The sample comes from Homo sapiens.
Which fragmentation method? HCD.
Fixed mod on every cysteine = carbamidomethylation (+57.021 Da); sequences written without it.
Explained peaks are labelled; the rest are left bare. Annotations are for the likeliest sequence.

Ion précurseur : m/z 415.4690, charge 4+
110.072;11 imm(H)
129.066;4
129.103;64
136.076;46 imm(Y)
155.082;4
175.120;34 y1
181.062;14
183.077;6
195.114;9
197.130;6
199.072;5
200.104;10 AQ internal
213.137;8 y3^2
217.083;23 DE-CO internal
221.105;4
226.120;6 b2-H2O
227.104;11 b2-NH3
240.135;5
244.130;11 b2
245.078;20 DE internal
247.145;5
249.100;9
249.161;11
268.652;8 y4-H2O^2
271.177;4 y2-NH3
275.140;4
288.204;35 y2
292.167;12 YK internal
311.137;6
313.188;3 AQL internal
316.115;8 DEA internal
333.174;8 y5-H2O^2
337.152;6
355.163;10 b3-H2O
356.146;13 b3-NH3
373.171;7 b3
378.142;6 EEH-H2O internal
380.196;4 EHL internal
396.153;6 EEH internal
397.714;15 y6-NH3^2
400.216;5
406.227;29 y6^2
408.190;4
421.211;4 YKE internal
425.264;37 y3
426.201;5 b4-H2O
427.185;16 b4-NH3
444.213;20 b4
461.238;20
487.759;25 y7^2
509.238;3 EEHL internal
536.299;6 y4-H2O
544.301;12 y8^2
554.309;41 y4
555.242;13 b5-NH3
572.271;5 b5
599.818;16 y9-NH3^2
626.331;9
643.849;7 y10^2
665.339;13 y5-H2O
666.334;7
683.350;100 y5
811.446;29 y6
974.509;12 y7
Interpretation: KDEAQLYKEEHLR [0.99]
Formula: C72H115N21O24
Matched intensity: 77%
Bonds covered: 11 of 12
Source protein: Exocyst complex component 3 (EXOC3, O60645)
Residues: 466-478
Taxon: Homo sapiens
Residues the ladder does not order: K1-D2